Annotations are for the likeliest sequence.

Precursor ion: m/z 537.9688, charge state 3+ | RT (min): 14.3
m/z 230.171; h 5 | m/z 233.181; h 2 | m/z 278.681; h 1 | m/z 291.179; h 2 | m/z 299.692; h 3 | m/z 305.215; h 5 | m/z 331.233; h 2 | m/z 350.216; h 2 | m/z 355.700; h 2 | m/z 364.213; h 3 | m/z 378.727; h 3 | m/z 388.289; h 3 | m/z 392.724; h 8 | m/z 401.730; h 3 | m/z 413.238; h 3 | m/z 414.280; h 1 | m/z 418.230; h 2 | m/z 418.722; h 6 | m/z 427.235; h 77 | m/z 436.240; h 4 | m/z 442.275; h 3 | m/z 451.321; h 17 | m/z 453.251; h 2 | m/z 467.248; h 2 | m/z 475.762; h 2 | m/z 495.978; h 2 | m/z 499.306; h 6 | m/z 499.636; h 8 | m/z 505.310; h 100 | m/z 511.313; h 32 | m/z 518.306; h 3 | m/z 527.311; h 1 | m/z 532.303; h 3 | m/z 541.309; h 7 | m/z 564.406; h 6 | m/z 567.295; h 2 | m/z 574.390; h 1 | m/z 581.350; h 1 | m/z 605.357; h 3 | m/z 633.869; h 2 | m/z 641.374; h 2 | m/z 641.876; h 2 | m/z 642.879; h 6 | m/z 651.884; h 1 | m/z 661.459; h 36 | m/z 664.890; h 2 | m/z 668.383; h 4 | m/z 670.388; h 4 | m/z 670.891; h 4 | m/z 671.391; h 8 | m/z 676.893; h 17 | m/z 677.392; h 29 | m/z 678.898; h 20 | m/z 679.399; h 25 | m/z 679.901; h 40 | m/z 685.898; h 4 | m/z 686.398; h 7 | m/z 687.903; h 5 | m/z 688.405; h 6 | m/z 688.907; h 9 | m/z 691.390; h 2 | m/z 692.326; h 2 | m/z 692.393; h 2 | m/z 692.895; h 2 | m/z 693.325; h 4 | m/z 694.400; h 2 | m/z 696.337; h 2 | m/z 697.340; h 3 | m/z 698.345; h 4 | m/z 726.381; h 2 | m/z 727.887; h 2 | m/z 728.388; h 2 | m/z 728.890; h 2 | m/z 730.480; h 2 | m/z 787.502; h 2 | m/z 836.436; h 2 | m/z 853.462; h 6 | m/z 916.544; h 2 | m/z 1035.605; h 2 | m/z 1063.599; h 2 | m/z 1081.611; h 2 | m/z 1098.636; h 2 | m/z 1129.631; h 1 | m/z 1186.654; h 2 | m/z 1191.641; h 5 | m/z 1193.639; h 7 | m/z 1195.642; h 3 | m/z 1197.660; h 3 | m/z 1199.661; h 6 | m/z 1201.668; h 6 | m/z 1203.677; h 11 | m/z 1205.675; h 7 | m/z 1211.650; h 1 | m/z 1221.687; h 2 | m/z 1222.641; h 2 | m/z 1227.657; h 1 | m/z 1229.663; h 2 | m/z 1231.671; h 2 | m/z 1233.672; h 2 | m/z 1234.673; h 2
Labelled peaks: 451.321 = y1 +K(tmtpro), 564.406 = y2 +L, 661.459 = y3 +P, 331.233 = y3^2, 442.275 = b1 +(tmtpro)-H, 299.692 = b2^2 +R, 364.213 = b3^2 +E, 392.724 = b4^2 +G, 730.480 = y4-H3PO4, 787.502 = y5-H3PO4, 916.544 = y6-H3PO4, 581.350 = b2-NH3, 291.179 = b2-NH3^2, 355.700 = b3-NH3^2, 853.462 = b5-H3PO4, 427.235 = b5-H3PO4^2, 475.762 = b6-H3PO4^2, 1063.599 = b7-H3PO4, 532.303 = b7-H3PO4^2, 414.280 = a1, 505.310 = p-H3PO4^3, 305.215 = tag ion
Best candidate: (tmtpro)-HREGS(ph)PLK(tmtpro)
Certainty: 99%
Lower-ranked matches: none found
Modified residues: a TMTpro tag on the N-terminus, phosphorylation on S5 and a TMTpro tag on K8
Elemental formula: C55[13C]14H117N16[15N]4O21P
Monoisotopic mass: 1610.8791 Da
Precursor error: +3.4 ppm
Matched intensity: 41%
Bonds covered: 7 of 7
Protein match: Ermin (Ermn, Q5EBJ4)
Protein's organism: Mus musculus
Measured neutral mass: 1610.885 Da
Stretches of unproven order: none

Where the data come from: The sample was prepared from Mus musculus. Digest: trypsin. Ions fragmented via HCD.